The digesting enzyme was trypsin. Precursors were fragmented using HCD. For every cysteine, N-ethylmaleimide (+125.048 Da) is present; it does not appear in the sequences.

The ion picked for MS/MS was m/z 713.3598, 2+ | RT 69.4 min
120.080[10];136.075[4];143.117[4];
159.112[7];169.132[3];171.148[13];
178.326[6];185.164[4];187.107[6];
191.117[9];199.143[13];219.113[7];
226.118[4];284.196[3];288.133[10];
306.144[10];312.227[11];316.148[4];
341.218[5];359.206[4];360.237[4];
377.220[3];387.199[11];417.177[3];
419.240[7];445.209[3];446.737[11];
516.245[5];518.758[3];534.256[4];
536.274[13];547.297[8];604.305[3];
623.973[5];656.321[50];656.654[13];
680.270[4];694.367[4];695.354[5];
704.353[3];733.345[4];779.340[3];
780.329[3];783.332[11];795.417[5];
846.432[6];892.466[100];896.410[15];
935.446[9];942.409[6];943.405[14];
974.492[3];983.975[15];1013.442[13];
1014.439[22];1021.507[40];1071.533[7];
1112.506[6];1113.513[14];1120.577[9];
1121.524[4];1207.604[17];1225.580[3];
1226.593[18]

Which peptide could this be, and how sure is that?
FASVEPTFGAPFR
Est. probability: 99%
Other possibilities: nothing close

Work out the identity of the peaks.
  120.08 imm. F
  159.11 int SV-CO
  187.11 int SV
  191.12 a2
  219.11 b2
  226.12 int GAP
  288.13 b3-H2O
  306.14 b3
  316.15 int SVE
  387.20 b4-H2O
  419.24 y3
  446.74 y8++
  516.25 b5-H2O
  534.26 b5
  547.30 y5
  604.31 y11++
  694.37 y6
  704.35 precursor-H2O++
  795.42 y7
  892.47 y8
  1021.51 y9
  1120.58 y10
  1207.60 y11
Looks chimeric with: VVLVAYVDESDSK (2+, m/z 712.37): b2 199.14, b3 312.23, y6 680.27, y7 779.34, y8 942.41, y9 1013.44, y10 1112.51